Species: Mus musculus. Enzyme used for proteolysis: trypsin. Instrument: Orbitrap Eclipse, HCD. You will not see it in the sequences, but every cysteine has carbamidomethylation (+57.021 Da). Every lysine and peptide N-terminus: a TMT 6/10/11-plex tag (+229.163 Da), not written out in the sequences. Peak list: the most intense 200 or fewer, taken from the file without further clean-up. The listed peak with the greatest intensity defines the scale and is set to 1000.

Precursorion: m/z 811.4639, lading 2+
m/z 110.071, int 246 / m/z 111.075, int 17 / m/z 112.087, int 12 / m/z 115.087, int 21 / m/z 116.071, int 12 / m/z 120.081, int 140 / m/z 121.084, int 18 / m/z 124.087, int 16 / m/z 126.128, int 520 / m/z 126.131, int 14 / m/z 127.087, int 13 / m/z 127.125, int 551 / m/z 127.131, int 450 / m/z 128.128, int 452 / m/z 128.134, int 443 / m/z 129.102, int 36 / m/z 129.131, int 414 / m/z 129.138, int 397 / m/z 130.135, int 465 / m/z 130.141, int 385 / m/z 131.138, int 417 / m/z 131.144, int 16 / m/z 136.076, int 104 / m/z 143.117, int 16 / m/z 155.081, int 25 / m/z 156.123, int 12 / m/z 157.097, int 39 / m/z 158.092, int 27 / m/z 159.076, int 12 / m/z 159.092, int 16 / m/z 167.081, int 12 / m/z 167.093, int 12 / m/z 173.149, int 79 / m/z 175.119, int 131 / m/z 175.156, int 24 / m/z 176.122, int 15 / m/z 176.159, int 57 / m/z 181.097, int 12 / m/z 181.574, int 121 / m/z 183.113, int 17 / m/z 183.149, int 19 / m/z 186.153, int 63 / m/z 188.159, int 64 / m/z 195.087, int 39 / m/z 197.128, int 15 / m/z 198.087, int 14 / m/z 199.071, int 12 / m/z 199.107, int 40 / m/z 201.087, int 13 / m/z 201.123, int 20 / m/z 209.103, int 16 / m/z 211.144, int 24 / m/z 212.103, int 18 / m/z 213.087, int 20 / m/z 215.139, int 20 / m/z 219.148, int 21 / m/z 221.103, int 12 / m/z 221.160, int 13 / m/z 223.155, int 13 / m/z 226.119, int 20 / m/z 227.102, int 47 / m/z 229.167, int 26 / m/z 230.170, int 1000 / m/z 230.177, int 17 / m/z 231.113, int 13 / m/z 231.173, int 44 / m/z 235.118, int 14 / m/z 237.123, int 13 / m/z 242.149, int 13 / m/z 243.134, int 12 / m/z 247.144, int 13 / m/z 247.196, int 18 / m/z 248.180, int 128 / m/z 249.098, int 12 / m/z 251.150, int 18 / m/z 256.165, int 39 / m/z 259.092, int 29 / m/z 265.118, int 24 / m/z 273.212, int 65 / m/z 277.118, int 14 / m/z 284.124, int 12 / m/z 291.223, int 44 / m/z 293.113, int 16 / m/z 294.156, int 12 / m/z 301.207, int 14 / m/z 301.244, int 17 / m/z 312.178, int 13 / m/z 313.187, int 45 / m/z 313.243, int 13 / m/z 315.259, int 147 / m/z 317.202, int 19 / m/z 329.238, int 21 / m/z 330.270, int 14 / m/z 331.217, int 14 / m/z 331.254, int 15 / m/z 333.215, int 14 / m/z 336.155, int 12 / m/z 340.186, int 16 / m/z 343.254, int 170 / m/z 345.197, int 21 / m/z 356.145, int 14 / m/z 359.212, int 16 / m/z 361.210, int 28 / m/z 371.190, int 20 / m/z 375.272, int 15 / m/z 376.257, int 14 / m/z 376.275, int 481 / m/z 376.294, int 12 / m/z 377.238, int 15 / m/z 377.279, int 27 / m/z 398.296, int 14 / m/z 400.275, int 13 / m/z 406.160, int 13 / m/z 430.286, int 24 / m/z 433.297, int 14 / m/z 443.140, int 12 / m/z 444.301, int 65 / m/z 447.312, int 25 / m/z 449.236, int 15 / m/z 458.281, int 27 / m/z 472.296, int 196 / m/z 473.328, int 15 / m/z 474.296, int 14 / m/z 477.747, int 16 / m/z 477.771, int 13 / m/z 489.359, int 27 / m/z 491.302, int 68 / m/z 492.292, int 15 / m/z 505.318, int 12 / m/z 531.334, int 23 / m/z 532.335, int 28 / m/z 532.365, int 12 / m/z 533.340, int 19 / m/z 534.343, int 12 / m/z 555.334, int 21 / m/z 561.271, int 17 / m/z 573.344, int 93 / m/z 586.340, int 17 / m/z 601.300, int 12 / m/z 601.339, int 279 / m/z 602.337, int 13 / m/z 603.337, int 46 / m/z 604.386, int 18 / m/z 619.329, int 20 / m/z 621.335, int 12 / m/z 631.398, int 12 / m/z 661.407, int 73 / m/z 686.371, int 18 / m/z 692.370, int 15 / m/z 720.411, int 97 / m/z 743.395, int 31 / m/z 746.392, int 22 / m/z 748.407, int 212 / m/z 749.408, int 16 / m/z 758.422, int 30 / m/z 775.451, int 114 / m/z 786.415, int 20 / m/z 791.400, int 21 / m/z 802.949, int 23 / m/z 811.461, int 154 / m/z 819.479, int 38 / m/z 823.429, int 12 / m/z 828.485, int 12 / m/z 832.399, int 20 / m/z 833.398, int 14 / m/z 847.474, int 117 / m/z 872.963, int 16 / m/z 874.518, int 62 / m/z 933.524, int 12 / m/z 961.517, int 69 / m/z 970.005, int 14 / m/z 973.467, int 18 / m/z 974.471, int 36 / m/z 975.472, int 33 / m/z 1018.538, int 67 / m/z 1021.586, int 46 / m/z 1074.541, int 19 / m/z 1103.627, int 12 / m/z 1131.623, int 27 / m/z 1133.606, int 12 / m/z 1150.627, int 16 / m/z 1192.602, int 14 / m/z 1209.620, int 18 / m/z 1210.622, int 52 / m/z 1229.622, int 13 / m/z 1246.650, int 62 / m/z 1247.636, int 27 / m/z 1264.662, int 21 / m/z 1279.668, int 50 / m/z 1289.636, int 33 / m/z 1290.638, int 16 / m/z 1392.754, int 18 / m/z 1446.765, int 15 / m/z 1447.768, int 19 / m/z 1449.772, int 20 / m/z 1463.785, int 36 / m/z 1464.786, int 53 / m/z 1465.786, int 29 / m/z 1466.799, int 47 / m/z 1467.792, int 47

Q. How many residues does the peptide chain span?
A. It has 10 residues.

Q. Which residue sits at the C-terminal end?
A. Lysine, written K.

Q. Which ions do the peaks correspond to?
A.
- whole tag, 230.170
- tag reporter, 127.125
- tag reporter, 126.128
- y(1), 376.275
- tag reporter, 130.135
- tag reporter, 128.128
- tag reporter, 127.131
- tag reporter, 128.134
- tag reporter, 131.138
- tag reporter, 129.131
- tag reporter, 129.138
- tag reporter, 130.141
- b(3), 601.339
- b(4), 748.407
- b(2), 472.296
- b(1), 343.254
- parent^2+, 811.461
- a(1), 315.259
- imm F, 120.081
- b(5), 847.474
- y(5), 775.451
- a(4), 720.411
- a(3), 573.344
- y(4), 661.407
- b(6), 961.517
- y(2), 491.302
- b(7), 1018.538
- a(2), 444.301
- y(6), 874.518
- b(9), 1246.650
- y(9), 1279.668
- y(7), 1021.586
- whole tag isotope, 231.173
- a(5), 819.479
- y(5)-NH3, 758.422
- int EE, 259.092
- b(8), 1131.623
- y(1) isotope, 377.279
- parent-NH3^2+, 802.949
- int FV-CO, 219.148
- y(3), 604.386
- imm F isotope, 121.084
- y(8), 1150.627
- tag reporter, 131.144
- b(4) isotope, 749.408
- tag reporter, 126.131
- int EF, 277.118
- int EEF, 406.160
- b(3) isotope, 602.337
- int FV, 247.144
- b(9)-NH3, 1229.622
- a(6), 933.524
- a(8), 1103.627
- y(8)-NH3, 1133.606

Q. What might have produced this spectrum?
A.
#1 LEEFVNGLDK [confident]

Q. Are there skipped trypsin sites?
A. Zero.